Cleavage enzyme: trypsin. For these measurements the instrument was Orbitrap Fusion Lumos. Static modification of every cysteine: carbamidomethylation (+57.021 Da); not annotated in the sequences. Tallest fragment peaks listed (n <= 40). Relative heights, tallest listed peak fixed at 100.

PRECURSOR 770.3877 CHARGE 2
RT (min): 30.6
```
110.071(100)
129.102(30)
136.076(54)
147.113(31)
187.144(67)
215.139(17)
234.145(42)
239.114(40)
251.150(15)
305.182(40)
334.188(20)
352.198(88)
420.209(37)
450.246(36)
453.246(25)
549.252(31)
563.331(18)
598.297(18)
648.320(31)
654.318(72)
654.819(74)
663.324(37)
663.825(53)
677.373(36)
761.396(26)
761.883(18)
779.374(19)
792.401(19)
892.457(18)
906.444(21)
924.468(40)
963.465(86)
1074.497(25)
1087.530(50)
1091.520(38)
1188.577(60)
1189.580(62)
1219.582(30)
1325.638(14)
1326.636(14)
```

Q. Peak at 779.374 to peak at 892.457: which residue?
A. A difference of 113.083 is observed; it matches leucine or isoleucine (L/I), residue mass 113.084.

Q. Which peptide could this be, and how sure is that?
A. TLHTYYLVEDASK - 0.99

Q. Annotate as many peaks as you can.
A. immonium H at 110.071 | y1-H2O at 129.102 | immonium Y at 136.076 | y1 at 147.113 | a2 at 187.144 | b2 at 215.139 | y2 at 234.145 | int HT at 239.114 | int LH at 251.150 | y3 at 305.182 | b3-H2O at 334.188 | b3 at 352.198 | y4 at 420.209 | b4 at 453.246 | y5 at 549.252 | b5-H2O at 598.297 | y6 at 648.320 | y11-H2O++ at 654.318 | y11-H2O++ iso1 at 654.819 | y11++ at 663.324 | y11++ iso1 at 663.825 | b6 at 779.374 | b7 at 892.457 | y8 at 924.468 | y9 at 1087.530 | y10 at 1188.577 | y10 iso1 at 1189.580 | y11 at 1325.638 | y11 iso1 at 1326.636
Likely also present: ASYGAQGNDNIGAFR (2+, m/z 770.86): y4 at 450.246 | y5 at 563.331 | y6 at 677.373 | y7 at 792.401 | y8 at 906.444 | y9 at 963.465 | y10 at 1091.520 | y12 at 1219.582